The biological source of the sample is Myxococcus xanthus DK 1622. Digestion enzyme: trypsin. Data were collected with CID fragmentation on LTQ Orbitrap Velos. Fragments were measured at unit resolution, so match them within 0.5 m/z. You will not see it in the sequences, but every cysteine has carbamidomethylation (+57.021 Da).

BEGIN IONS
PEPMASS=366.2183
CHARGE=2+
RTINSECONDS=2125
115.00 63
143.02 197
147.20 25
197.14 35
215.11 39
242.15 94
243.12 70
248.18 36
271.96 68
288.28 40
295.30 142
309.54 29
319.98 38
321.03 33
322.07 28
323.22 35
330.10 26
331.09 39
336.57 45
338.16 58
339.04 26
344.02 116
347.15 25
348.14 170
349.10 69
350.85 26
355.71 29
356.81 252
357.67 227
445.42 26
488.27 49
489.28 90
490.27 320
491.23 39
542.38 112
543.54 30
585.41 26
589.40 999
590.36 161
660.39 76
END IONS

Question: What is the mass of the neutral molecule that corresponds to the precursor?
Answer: M = (m/z − 1.00728) × 2 = 730.422 Da.

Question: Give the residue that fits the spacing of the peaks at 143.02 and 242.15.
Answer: That is a gap of 99.13, so it matches valine (V) (residue mass 99.07).

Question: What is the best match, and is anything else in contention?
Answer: AAVEITK (very high)

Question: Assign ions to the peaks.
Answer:
y5 589.40
y4 490.27
b2 143.02
y5 M+1 590.36
y5^2 295.30
b3 242.15
y6 660.39
a2 115.00
y4 M+1 491.23
y2 248.18
b6 585.41
y1 147.20